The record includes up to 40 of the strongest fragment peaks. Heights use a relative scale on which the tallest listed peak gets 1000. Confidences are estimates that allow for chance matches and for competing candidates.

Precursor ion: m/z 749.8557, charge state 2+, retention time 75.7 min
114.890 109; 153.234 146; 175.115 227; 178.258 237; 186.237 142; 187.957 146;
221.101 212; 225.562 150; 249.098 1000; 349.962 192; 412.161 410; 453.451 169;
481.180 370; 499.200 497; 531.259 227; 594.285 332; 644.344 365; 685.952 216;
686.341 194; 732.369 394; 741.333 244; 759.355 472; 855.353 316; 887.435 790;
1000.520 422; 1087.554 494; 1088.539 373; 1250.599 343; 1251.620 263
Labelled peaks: 531.26 is y4, 644.34 is y5 +L, 887.44 is y7 +QD, 1000.52 is y8 +L, 1087.55 is y9 +S, 1250.60 is y10 +Y, 249.10 is b2 +[-17.0265]-QH, 412.16 is b3 +Y, 499.20 is b4 +S, 855.35 is b7 +LQD, 481.18 is b4-18, 221.10 is a2, 741.33 is prec-17^2+
Best match: [-17.0265]-QHYSLQDLQNNR
Certainty: secure, 99%
Theoretical neutral mass: 1497.6961 Da
Precursor mass error: +0.5 ppm
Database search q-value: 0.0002
Residues whose order the peaks leave open: Q1-H2, Q6-D7, Q9-R12

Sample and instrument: Sample details: organism: Saccharomyces cerevisiae. The peptides come from proteins digested with trypsin. The fragments were produced by HCD.